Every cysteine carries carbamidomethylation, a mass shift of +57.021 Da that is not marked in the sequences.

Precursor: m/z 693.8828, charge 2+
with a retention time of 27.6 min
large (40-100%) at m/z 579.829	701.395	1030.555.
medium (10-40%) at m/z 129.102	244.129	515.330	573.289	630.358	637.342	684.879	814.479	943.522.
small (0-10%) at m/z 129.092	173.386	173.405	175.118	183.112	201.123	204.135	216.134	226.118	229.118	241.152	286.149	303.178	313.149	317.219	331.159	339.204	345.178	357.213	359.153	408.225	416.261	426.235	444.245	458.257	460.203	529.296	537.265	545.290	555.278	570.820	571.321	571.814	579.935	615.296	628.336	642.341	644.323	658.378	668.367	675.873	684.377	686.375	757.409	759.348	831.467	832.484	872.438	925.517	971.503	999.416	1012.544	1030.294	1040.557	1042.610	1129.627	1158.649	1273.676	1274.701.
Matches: {"IDKSEIADVIQR": "99%"}
Mods: none
Formula: C59H103N17O21
Monoisotopic mass: 1385.7514 Da
Precursor mass error: -0.3 ppm
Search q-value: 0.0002
Protein match: ATP synthase subunit alpha (atpA, A0A0D8FX63)
Organism: Ferrimicrobium acidiphilum
Observed mass: 1385.751 Da
Order taken from the database: none
What each peak is:
175.12 → y1
201.12 → a2
216.13 → int(KS)
229.12 → b2
244.13 → int(DK)
286.15 → y2-NH3
303.18 → y2
313.15 → int(DKS-H2O)
331.16 → int(DKS)
339.20 → b3-H2O
345.18 → int(KSE)
357.21 → b3
416.26 → y3
426.24 → b4-H2O
444.25 → b4
460.20 → int(DKSE)
515.33 → y4
545.29 → a5
555.28 → b5-H2O
570.82 → y10-H2O^2+
571.32 → y10-H2O^2+ iso1
573.29 → b5
579.83 → y10^2+
628.34 → y11-H2O^2+
630.36 → y5
637.34 → y11^2+
658.38 → a6
668.37 → b6-H2O
684.88 → prec-H2O^2+
686.38 → b6
701.40 → y6
757.41 → b7
814.48 → y7
872.44 → b8
925.52 → y8-H2O
943.52 → y8
971.50 → b9
1012.54 → y9-H2O
1030.56 → y9
1158.65 → y10
1273.68 → y11

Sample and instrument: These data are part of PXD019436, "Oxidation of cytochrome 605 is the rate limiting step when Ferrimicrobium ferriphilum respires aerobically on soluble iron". Derived from Ferrimicrobium acidiphilum DSM 19497. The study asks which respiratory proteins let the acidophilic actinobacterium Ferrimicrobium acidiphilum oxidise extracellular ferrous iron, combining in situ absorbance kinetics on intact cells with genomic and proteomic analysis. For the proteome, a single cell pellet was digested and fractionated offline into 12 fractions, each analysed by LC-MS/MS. The protein sample was treated with trypsin for digestion. Instrument: Orbitrap Fusion (fragmentation by HCD).